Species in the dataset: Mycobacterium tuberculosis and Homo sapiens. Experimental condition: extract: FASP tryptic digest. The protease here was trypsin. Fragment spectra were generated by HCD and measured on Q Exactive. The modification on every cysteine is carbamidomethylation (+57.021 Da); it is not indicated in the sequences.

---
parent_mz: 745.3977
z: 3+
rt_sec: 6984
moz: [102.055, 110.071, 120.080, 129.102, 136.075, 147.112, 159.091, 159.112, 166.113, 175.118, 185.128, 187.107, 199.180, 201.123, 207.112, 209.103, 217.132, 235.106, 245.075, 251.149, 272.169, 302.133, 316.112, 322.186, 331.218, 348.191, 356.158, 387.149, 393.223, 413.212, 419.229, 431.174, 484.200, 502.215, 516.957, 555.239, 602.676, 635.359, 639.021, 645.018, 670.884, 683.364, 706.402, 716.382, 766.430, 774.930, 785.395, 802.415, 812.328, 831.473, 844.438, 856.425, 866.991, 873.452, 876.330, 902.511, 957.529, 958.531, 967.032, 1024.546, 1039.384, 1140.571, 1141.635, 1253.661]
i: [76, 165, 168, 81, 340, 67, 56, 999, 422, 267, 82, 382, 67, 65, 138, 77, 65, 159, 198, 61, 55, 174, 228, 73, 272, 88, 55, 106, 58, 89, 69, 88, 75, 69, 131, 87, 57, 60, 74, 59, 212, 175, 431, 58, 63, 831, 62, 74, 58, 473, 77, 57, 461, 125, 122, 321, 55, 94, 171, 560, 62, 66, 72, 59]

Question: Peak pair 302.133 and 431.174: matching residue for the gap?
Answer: A difference of 129.041 is observed; it matches glutamate (E), residue mass 129.043.

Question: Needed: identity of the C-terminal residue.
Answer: Arginine (R).

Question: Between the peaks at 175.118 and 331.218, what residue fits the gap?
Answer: A gap of 156.100 fits arginine (R), residue mass 156.101.

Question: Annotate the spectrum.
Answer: 102.06 (imm(E)), 110.07 (imm(H)), 159.11 (a_2), 166.11 (y_2(2+)), 175.12 (y_1), 185.13 (internal AL), 187.11 (b_2), 209.10 (internal HA), 245.08 (internal DE), 251.15 (internal LH), 302.13 (b_3), 316.11 (internal DEA), 322.19 (internal ALH), 331.22 (y_2), 387.15 (internal DEAA), 393.22 (internal AALH), 431.17 (b_4), 484.20 (b_5-18), 502.22 (b_5), 555.24 (b_6-18), 635.36 (y_11(2+)), 645.02 (y_18(3+)), 670.88 (y_12(2+)), 683.36 (y_19(3+)), 706.40 (y_13(2+)), 774.93 (y_14(2+)), 831.47 (y_15(2+)), 856.43 (y_7-17), 866.99 (y_16(2+)), 873.45 (y_7), 902.51 (y_17(2+)), 967.03 (y_18(2+)), 1024.55 (y_19(2+))

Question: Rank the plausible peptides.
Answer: SVDEAALHAAVIAINEAIDRR
ID confidence: 0.99